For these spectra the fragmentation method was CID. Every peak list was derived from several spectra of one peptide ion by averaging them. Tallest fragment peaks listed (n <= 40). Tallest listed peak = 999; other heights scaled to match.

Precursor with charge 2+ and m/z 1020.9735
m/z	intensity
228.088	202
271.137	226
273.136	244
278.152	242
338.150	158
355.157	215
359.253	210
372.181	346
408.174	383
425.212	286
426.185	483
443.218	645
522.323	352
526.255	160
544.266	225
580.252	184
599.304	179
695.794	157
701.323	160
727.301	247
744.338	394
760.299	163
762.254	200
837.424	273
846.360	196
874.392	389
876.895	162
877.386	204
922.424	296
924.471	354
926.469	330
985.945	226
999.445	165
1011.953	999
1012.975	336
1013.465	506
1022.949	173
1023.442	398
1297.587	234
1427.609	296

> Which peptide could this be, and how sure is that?
QAATATAEEEDSWEYLVK
Conf.: 99%
Other candidates: none

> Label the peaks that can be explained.
271.137 b3, 355.157 b4-NH3, 359.253 y3, 372.181 b4, 425.212 b5-H2O, 426.185 b5-NH3, 443.218 b5, 522.323 y4, 526.255 b6-H2O, 544.266 b6, 727.301 b8-NH3, 744.338 b8, 837.424 y6, 876.895 y15-H2O++, 877.386 y15-NH3++, 924.471 y7, 1011.953 prec-H2O++, 1297.587 y10

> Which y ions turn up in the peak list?
y3, y4, y6, y7 and y10.

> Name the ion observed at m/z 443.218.
m/z 443.218 is due to b5, that is, the first 5 residues (QAATA), charge 1+.

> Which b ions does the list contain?
b3, b4, b5, b6 and b8.

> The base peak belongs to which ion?
At m/z 1011.953: prec-H2O++, corresponding to the whole peptide after loss of water.